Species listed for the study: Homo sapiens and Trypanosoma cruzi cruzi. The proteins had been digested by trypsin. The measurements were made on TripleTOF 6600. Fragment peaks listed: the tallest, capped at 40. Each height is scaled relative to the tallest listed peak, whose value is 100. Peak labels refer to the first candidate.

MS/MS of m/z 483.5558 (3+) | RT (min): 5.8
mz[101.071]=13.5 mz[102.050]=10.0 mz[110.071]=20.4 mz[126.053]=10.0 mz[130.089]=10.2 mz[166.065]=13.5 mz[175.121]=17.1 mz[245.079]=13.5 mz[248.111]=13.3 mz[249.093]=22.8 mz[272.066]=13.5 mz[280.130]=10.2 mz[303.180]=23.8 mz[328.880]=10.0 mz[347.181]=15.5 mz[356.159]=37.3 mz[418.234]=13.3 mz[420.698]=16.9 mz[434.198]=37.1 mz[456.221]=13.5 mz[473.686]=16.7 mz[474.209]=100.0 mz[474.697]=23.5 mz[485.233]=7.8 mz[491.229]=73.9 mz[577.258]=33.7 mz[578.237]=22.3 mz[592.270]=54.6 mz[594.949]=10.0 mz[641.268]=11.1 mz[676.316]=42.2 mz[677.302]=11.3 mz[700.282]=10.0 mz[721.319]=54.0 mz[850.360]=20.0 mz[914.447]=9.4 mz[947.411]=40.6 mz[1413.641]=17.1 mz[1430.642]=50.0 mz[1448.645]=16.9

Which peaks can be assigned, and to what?
101.071	a1
110.071	immonium H
175.121	y1
248.111	b2-H2O
347.181	b3-H2O
356.159	b6-NH3++
434.198	y4
474.209	y9++
485.233	b4-NH3
491.229	y5
592.270	y6
721.319	y7
850.360	y8
947.411	y9

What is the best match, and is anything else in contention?
QHVHPEETGGSDR [99%]

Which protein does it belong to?
Ribonuclease 4 (RNASE4, P34096, Homo sapiens), residues 39 to 51.

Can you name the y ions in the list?
y1, y4, y5, y6, y7, y8 and y9.

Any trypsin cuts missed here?
Count: 0.

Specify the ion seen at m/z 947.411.
The peak at m/z 947.411 is the ion y9, which here means the last 9 residues (PEETGGSDR), charge 1+.